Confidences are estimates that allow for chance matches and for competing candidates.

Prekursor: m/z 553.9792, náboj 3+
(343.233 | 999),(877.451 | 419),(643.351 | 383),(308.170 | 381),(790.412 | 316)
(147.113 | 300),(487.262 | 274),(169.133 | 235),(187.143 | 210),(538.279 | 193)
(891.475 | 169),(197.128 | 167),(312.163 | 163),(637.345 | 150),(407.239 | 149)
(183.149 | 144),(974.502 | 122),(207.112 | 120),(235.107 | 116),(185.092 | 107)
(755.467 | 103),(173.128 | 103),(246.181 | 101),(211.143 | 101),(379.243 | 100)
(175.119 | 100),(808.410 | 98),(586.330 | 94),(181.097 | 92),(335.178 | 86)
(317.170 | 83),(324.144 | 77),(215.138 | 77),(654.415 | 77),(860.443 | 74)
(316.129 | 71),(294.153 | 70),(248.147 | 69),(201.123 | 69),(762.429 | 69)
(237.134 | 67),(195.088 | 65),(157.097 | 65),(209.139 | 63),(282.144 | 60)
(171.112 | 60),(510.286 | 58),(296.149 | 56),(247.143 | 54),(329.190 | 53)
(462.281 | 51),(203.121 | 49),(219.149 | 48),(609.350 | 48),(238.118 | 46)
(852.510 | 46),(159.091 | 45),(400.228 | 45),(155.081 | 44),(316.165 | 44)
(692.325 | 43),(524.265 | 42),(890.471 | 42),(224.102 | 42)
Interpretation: LGHVMVNGPTTPIPVK (prob. 99%)
Modified residues: none
Elemental formula: C75H126N20O20S
Theoretical neutral mass: 1658.9178 Da
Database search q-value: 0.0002
Source protein: Pyruvate carboxylase, mitochondrial (PC, P11498)
Residues: 504-519
Specificity: one end was not made by the enzyme
Stretches of unproven order: L1-G2, N7-G8, T11-I13
Fragment assignments:
y3	343.233
b3	308.170
y1	147.113
b5	538.279
b6	637.345
b4	407.239
y7	755.467
y2	246.181
a4	379.243
b8	808.410
y6	654.415
GHV internal	294.153
b2	171.112
a5	510.286
a6	609.350
y8	852.510

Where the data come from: Taxon: Homo sapiens. Experimental condition: material: cells; extract: streptavidin pull-down of biotinylated proteins. Protein cleavage by trypsin. Instrument used: Q Exactive HF. Fragment peaks have been charge-reduced to 1+ wherever their charge could be determined.